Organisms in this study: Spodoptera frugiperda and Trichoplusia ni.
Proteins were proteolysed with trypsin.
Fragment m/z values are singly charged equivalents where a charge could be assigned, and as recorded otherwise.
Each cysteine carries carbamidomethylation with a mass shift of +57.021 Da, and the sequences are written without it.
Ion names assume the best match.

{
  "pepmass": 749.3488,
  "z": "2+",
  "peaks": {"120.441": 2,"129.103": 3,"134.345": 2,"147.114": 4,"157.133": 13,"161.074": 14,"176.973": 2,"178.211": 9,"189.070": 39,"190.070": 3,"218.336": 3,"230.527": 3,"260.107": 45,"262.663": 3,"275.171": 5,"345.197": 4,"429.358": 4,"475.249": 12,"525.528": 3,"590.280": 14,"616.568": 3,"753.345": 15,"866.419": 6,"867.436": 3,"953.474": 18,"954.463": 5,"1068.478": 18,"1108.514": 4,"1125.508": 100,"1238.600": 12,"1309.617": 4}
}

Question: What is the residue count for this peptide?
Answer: Residues: 15.

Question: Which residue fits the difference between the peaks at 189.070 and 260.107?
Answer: The distance between the peaks is 71.037, which fits the residue mass of alanine (A), 71.037.

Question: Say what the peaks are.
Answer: 147.114 is y1 +K, 275.171 is y3 +GA, 475.249 is y5 +AE, 590.280 is y6 +D, 753.345 is y7 +Y, 866.419 is y8 +L, 953.474 is y9 +S, 1068.478 is y10 +N[+0.9840], 1125.508 is y11 +G, 1238.600 is y12 +I, 1309.617 is y13 +A, 189.070 is b2 +GM, 260.107 is b3 +A, 129.103 is y1-H2O, 161.074 is a2

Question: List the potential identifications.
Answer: {"GMAIGN[+0.9840]SLYDAEGAK": "99%"}